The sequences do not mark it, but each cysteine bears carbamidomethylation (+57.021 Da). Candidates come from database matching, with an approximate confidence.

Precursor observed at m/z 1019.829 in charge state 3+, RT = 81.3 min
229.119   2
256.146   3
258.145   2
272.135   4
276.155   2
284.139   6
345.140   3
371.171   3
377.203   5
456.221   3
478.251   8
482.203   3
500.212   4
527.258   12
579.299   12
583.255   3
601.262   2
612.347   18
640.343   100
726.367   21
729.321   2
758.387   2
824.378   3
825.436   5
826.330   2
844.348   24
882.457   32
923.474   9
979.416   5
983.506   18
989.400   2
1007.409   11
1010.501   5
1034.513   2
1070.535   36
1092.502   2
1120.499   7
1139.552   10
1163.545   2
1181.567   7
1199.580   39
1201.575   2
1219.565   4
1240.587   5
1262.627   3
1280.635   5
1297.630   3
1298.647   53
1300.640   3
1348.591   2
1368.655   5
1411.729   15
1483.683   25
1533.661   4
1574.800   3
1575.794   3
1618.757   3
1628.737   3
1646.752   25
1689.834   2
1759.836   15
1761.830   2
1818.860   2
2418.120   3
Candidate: RDPSAIPWSETGADYIVESTGVFTTTEK (prob. 0.99)
Mods: none; Elemental formula: C135H205N33O48; Calculated mass: 3056.4615 Da; Intensity explained: 85%; Cleavages seen: 22 of 27; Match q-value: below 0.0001; Source protein: Glyceraldehyde-3-phosphate dehydrogenase (GPD, Q8WZN0); Residues: 79-106; Protein's organism: Sordaria macrospora; Observed mass: 3056.465 Da; Peptide ends: one end was not made by the enzyme; Residues whose order the peaks leave open: R1-D2, P3-S4, P7-W8, G12-A13, E27-K28
Peaks accounted for: 276.155 -> y2; 377.203 -> y3; 478.251 -> y4; 579.299 -> y5; 726.367 -> y6; 825.436 -> y7; 882.457 -> y8; 983.506 -> y9; 1070.535 -> y10; 1199.580 -> y11; 1298.647 -> y12; 1411.729 -> y13; 1574.800 -> y14; 1689.834 -> y15; 2418.120 -> y22; 272.135 -> b2; 456.221 -> b4; 527.258 -> b5; 640.343 -> b6; 923.474 -> b8; 1010.501 -> b9; 1139.552 -> b10; 1240.587 -> b11; 1368.655 -> b13; 1483.683 -> b14; 1646.752 -> b15; 1759.836 -> b16; 258.145 -> y2-H2O; 1181.567 -> y11-H2O; 1280.635 -> y12-H2O; 1628.737 -> b15-H2O; 612.347 -> a6; 1618.757 -> a15; 229.119 -> int(VE); 256.146 -> int(PW-CO); 284.139 -> int(PW); 345.140 -> int(TGAD); 371.171 -> int(PWS); 500.212 -> int(PWSE); 601.262 -> int(PWSET); 1575.794 -> y14 isotope

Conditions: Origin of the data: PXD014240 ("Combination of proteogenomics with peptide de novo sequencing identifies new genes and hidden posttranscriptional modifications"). The sample originates from Sordaria macrospora. Experimental condition: strain: R19027 (wild type); genotype: wild type; genome: PRJNA391581; material: mycelium; time: 7 days; medium: BMM liquid medium; method: trypsin digestion, pH 8. For digestion, trypsin was used.